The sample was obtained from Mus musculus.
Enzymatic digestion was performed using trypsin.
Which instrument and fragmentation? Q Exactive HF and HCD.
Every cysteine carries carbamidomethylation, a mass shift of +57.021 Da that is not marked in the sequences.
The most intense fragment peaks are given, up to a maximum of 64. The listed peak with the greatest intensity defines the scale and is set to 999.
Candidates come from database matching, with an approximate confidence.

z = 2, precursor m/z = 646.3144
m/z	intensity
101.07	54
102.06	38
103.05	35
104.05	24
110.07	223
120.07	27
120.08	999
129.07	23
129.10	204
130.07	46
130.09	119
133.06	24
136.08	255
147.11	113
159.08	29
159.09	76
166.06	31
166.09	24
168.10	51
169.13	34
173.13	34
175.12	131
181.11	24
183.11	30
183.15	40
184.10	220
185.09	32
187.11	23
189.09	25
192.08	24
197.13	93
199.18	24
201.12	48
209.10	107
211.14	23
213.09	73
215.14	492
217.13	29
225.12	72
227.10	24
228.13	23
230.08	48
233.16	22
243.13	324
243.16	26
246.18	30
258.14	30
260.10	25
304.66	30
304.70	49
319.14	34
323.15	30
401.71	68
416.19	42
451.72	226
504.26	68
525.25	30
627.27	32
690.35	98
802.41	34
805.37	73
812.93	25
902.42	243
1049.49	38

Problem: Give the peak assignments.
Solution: 102.06 (a1), 120.08 (immonium F), 129.10 (y1-H2O), 130.09 (y1-NH3), 147.11 (y1), 159.09 (immonium W), 185.09 (int PD-CO), 213.09 (int PD), 215.14 (a2), 225.12 (b2-H2O), 243.13 (b2), 258.14 (y2-H2O), 451.72 (y6 2+), 504.26 (y3), 525.25 (y7 2+), 627.27 (int PDWK[+100.0160]), 690.35 (y4), 805.37 (y5), 902.42 (y6), 1049.49 (y7)

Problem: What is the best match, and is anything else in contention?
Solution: ELFPDWK[+100.0160]EK
Est. probability: 99%